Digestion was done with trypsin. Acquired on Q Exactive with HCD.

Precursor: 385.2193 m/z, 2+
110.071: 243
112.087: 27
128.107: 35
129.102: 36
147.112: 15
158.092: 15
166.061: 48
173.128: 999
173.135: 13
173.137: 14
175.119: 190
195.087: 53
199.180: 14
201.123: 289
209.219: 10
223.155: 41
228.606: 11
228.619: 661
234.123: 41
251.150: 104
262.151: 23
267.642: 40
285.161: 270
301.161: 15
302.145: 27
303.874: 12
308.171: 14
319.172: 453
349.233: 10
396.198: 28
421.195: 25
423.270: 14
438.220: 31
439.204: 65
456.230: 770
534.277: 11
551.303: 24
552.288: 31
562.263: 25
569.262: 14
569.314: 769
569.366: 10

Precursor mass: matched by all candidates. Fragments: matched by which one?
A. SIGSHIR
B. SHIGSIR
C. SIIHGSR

SIIHGSR, listed as C.

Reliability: 99%
Peak identities: {"175.12": "y1 +R", "262.15": "y2 +S", "319.17": "y3 +G", "456.23": "y4 +H", "228.62": "y4²⁺", "569.31": "y5 +I", "285.16": "y5²⁺", "201.12": "b2 +SI", "158.09": "y1-NH3", "301.16": "y3-H2O", "302.15": "y3-NH3", "438.22": "y4-H2O", "439.20": "y4-NH3", "551.30": "y5-H2O", "552.29": "y5-NH3", "173.13": "a2", "195.09": "internal HG", "223.16": "internal IH-CO", "251.15": "internal IH", "308.17": "internal IHG", "110.07": "H immonium", "112.09": "R-NH3 immonium"}